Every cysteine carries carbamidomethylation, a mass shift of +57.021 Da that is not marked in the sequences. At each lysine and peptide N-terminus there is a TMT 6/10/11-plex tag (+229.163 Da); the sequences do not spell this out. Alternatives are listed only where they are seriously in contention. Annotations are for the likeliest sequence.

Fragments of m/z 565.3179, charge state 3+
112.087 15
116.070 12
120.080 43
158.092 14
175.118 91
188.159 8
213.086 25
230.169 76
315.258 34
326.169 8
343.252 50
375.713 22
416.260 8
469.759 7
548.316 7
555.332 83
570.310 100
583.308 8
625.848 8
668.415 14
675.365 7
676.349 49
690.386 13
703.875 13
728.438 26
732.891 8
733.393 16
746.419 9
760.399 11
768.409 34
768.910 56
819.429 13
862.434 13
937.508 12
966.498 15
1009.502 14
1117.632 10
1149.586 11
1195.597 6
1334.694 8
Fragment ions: 175.118: y1 +R, 416.260: y4 +AGL, 728.438: y7 +AQI, 570.310: y10^2+ +IFE[Cation:Na], 676.349: y12^2+ +PD, 343.252: b1 +L, 555.332: b3 +PD, 668.415: b4 +I, 966.498: b6 +FE[Cation:Na], 158.092: y1-17, 862.434: y8-17, 1009.502: y9-17, 315.258: a1, 213.086: PD internal, 326.169: PDI internal, 112.087: R-17 immonium, 120.080: F immonium, 230.169: cleaved tag
Sequence: LPDIFEAQIAGLR, carrying a sodium ion in place of a proton (+21.982 Da) at an undetermined site [90%]
From protein: Keratin, type II cytoskeletal 7 (KRT7, P08729) | Protein positions: 137-149

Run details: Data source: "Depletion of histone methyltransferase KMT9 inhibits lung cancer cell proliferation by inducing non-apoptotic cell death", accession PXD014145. Sampled organism(s): Homo sapiens. Sample conditions: strain: A549; material: cells; time: 3 days after transfection; medium: DMEM with 10% fetal calf serum; mixed conditions: siControl and siKMT9alpha knock-down, 4 replicates each. Peptides were generated by digestion with trypsin. The measurements used Q Exactive as the mass spectrometer and HCD for fragmentation.